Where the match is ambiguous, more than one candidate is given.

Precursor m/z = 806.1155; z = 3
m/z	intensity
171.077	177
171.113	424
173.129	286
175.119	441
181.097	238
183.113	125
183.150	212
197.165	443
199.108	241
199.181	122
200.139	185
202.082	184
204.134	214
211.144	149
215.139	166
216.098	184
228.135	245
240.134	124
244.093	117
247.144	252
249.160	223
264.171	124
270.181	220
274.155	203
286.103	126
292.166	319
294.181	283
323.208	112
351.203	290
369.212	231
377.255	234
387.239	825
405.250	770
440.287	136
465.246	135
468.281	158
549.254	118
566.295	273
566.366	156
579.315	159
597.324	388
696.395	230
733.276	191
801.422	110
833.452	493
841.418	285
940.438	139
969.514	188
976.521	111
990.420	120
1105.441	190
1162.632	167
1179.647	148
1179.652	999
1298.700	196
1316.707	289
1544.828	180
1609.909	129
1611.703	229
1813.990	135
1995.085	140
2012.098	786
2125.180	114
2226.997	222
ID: KYIPTLGVEVHPLKFQTNFGK, almost certain
Mods: none | Molecular formula: C115H178N28O29 | Matched intensity: 55% | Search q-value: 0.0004 | From protein: GTP-binding nuclear protein Ran (P38545) | Species: Plasmodium falciparum | Measured neutral mass: 2415.325 Da | Order not shown by the fragments: K1-Y2, P4-T5, L6-V8, E9-V10, P12-L13, F15-Q16, G20-K21
Fragment ions: 1179.652 -> y10, 2012.098 -> y18, 405.250 -> b3, 171.113 -> internal LG, 597.324 -> internal PTLGVE, 292.166 -> b2, 351.203 -> y3, 1316.707 -> y11, 841.418 -> y7, 566.295 -> y5, 199.108 -> internal PT, 181.097 -> internal PT-H2O, 377.255 -> a3, 369.212 -> internal PTLG, 270.181 -> internal LGV, 204.134 -> y2, 183.150 -> internal IP-CO, 274.155 -> b2-H2O, 1298.700 -> y11-H2O, 969.514 -> y8, 216.098 -> internal TN, 1544.828 -> y13, 1162.632 -> y10-NH3, 215.139 -> internal TL, 468.281 -> internal PTLGV, 211.144 -> internal IP, 1995.085 -> y18-NH3, 465.246 -> y4, 1813.990 -> y16, 264.171 -> a2, 2125.180 -> y19

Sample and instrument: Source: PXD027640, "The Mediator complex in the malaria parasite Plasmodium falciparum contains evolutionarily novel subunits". The sample material stems from Plasmodium falciparum 3D7. Sample details: strain: 3D7; genotype: PfMed31 HA-tagged; treatment: bait: PfMed31-HA. Protease for the digest: trypsin. Instrument | Q Exactive.